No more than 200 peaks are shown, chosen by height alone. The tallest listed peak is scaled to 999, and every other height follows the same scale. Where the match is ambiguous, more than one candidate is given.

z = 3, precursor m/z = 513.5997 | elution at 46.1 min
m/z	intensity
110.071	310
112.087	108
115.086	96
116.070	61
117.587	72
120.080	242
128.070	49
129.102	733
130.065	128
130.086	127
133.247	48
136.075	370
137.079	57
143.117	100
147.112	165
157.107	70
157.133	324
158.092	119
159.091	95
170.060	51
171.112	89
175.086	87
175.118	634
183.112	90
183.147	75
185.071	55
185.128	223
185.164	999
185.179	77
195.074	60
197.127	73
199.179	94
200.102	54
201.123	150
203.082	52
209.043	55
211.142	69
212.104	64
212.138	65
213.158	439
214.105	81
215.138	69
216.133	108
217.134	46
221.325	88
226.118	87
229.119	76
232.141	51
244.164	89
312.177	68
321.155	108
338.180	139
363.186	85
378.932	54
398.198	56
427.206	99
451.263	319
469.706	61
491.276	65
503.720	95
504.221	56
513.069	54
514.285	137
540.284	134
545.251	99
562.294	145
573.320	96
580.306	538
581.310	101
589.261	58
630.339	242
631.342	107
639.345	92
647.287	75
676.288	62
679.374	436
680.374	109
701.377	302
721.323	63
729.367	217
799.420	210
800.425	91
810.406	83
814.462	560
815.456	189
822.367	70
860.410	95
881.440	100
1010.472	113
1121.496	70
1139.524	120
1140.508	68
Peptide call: IASKEEAMVEIYR - 99%
Modified residues: none; Monoisotopic mass: 1537.7810 Da; Precursor mass error: -2.4 ppm; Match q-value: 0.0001; Species: Nitrospira moscoviensis; Measured neutral mass: 1537.777 Da; Order not fixed by the main ion series: I1-A2, S3-K4
Marked peaks:
112.087  imm(R-NH3)
136.075  imm(Y)
137.079  imm(Y) isotope
157.107  y1-H2O
157.133  a2
158.092  y1-NH3
175.118  y1
185.128  b2
244.164  a3
321.155  y2-NH3
338.180  y2
451.263  y3
562.294  y4-H2O
580.306  y4
581.310  y4 isotope
679.374  y5
680.374  y5 isotope
701.377  a7
729.367  b7
810.406  y6
860.410  b8
881.440  y7
1010.472  y8
1139.524  y9

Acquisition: Species of origin: Nitrospira moscoviensis. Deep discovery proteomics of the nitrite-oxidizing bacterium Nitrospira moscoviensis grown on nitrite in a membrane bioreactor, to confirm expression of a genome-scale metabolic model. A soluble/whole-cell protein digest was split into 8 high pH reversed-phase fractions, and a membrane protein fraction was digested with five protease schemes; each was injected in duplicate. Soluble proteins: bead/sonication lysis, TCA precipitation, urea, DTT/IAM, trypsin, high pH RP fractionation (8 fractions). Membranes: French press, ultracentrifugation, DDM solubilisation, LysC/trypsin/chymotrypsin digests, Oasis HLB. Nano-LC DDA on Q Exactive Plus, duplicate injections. Sample details: run type: fraction series; strain: M-1; genome: NZ_CP011801.1; material: cells; medium: NOB mineral salts medium with nitrite; setting: membrane bioreactor, steady state; extract: soluble protein fraction, high pH reversed-phase fractionated; fraction: high pH fraction 4. Protease used: trypsin.